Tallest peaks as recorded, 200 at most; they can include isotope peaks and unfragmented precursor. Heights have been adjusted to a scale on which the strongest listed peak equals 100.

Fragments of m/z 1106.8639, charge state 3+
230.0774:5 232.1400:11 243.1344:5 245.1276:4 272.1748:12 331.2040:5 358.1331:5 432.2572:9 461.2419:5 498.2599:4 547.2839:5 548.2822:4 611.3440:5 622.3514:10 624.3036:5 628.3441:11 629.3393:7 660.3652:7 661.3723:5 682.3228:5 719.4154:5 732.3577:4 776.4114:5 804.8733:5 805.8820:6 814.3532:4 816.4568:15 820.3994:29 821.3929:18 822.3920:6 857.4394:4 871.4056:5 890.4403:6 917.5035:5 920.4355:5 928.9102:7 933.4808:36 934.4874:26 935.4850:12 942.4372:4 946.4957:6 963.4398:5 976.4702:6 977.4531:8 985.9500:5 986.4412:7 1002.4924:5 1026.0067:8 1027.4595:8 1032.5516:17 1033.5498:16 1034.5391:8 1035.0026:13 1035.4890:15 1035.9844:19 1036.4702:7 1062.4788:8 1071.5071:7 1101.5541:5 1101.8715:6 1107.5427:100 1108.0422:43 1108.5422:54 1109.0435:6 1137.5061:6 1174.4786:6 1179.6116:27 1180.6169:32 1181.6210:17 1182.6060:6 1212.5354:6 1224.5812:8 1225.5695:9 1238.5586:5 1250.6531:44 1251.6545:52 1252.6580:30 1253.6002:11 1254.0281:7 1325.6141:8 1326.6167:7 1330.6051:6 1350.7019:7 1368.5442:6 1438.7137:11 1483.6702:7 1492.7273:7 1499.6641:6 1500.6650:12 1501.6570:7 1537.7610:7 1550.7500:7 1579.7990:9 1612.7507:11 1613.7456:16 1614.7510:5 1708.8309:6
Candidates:
1) WLEDSLDHTDSSLLQDNVAFVLC[+57.0215]LDTVGR, 90%
PTMs: carbamidomethylation on C23 | Elemental formula: C144H224N38O50S | Calculated mass: 3317.5874 Da | Precursor mass error: -5.3 ppm | Cleavages seen: 12 of 28 | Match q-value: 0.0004 | Neutral mass: 3317.570 Da | Residues the ladder does not order: W1-L13, Q15-V18, G28-R29
Ion assignments: 232.14 -> y2; 272.17 -> a2; 331.20 -> y3; 358.13 -> internal QDN; 432.26 -> y4; 547.28 -> y5; 548.28 -> y5 13C; 660.37 -> y6; 661.37 -> y6 13C; 820.40 -> y7; 933.48 -> y8; 934.49 -> y8 13C; 935.49 -> y8 13C2; 1032.55 -> y9; 1033.55 -> y9 13C; 1179.61 -> y10; 1180.62 -> y10 13C; 1181.62 -> y10 13C2; 1250.65 -> y11; 1251.65 -> y11 13C; 1252.66 -> y11 13C2; 1499.66 -> b13; 1612.75 -> b14; 1613.75 -> b14 13C; 1614.75 -> b14 13C2

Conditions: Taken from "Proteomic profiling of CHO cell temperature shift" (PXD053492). Origin (species): Cricetulus griseus. Sample details: strain: CHO-K1 (monoclonal antibody producing); material: cells; medium: SFM-II; treatment: 37 °C (no shift). Digestion protease: trypsin. Fragmentation by HCD; spectra measured on Orbitrap Eclipse.